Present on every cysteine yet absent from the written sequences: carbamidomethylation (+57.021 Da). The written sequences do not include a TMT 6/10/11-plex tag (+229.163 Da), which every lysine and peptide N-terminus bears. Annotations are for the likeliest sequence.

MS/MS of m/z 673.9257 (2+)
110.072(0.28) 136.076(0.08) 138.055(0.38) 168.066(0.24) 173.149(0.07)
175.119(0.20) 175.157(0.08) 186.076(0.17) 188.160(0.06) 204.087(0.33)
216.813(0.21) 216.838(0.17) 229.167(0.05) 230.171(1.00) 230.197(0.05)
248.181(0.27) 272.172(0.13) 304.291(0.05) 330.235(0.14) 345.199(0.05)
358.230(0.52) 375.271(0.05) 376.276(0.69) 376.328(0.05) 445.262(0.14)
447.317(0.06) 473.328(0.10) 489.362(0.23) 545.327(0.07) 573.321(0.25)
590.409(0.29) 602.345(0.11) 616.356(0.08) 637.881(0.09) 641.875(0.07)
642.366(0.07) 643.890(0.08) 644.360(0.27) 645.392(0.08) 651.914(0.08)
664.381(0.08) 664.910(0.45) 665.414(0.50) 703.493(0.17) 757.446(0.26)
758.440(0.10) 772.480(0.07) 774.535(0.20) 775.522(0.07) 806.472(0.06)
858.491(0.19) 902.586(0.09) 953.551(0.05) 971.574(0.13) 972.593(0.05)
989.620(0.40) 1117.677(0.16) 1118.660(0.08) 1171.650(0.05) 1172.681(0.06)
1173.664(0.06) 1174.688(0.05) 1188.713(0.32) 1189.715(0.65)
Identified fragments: 376.276 = y1 | 489.362 = y2 | 590.409 = y3 | 703.493 = y4 | 774.535 = y5 | 902.586 = y6 | 989.620 = y7 | 358.230 = b1 | 445.262 = b2 | 573.321 = b3 | 644.360 = b4 | 757.446 = b5 | 858.491 = b6 | 971.574 = b7 | 972.593 = y7-NH3 | 330.235 = a1 | 545.327 = a3 | 665.414 = prec-NH3(2+) | 230.171 = whole tag
Possible peptides:
  QSQALTLK (prob. 0.99)
Modified residues: only the fixed ones; Molecular formula: C54[13C]8H109N13[15N]2O17; Matched intensity: 48%; Protein: Nucleoporin NUP188 (Nup188, F1LRC6); Precursor neutral mass: 1345.837 Da; Order not fixed by the main ion series: none

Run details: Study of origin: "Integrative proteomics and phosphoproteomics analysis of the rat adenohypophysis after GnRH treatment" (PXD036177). Sample from Rattus norvegicus. Sample conditions: material: adenohypophysis; multiplexed conditions: negative control and GnRH (gonadorelin) treated. Proteins were digested with trypsin. Which instrument and fragmentation? Q Exactive HF and HCD.